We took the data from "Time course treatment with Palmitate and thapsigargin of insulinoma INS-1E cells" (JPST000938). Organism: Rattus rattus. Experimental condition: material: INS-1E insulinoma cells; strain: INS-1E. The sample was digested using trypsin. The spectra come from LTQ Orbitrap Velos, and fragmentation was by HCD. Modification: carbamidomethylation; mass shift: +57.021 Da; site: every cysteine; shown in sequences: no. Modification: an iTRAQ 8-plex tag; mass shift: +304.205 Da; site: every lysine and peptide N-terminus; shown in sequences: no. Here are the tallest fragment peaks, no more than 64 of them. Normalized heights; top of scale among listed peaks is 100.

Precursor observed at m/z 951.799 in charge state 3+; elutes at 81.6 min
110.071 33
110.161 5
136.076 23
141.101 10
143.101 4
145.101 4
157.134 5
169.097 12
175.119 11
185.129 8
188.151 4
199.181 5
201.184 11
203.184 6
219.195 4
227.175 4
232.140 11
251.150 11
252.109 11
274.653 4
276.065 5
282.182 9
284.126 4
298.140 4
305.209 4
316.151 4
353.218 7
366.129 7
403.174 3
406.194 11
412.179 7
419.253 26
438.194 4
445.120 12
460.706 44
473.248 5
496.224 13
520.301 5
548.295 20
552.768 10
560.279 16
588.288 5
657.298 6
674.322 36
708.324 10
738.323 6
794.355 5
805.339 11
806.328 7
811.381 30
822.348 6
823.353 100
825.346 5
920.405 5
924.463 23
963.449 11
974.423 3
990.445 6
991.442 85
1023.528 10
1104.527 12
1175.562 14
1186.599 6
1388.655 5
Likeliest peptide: NECDPALALLSDYVLHNSNTM[+15.9949]R, probability 99%
Modified residues: oxidation on M21
Chemical formula: C113[13C]7H193N34[15N]O41S2
Theoretical neutral mass: 2852.3740 Da
Share of listed intensity explained: 79%
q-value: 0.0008
From protein: 26S proteasome non-ATPase regulatory subunit 2 (Psmd2, Q4FZT9)
Position in protein: 457-478
Order not shown by the fragments: L9-L15, N17-M21
Fragment annotation: [(110.071, "Imm-H"), (136.076, "Imm-Y"), (141.101, "internal PA-CO"), (157.134, "internal AL-CO"), (169.097, "internal PA"), (175.119, "y1"), (185.129, "internal AL"), (199.181, "internal LL-CO"), (227.175, "internal LL"), (251.150, "internal LH"), (252.109, "internal HN"), (276.065, "internal CD"), (282.182, "internal PAL"), (284.126, "internal DPA"), (298.140, "internal LSD-H2O"), (305.209, "whole tag"), (316.151, "internal LSD"), (353.218, "internal PALA"), (366.129, "internal SDY"), (406.194, "y7-CH4SO++"), (419.253, "b1"), (438.194, "y7++"), (473.248, "y4-CH4SO"), (520.301, "a2"), (548.295, "b2"), (560.279, "y5-CH4SO"), (674.322, "y6-CH4SO"), (708.324, "b3"), (738.323, "y6"), (805.339, "b4-H2O"), (806.328, "b4-NH3"), (811.381, "y7-CH4SO"), (823.353, "b4"), (920.405, "b5"), (924.463, "y8-CH4SO"), (963.449, "a6"), (974.423, "b6-NH3"), (991.442, "b6"), (1023.528, "y9-CH4SO"), (1104.527, "b7"), (1175.562, "b8"), (1186.599, "y10-CH4SO"), (1388.655, "y12-CH4SO")]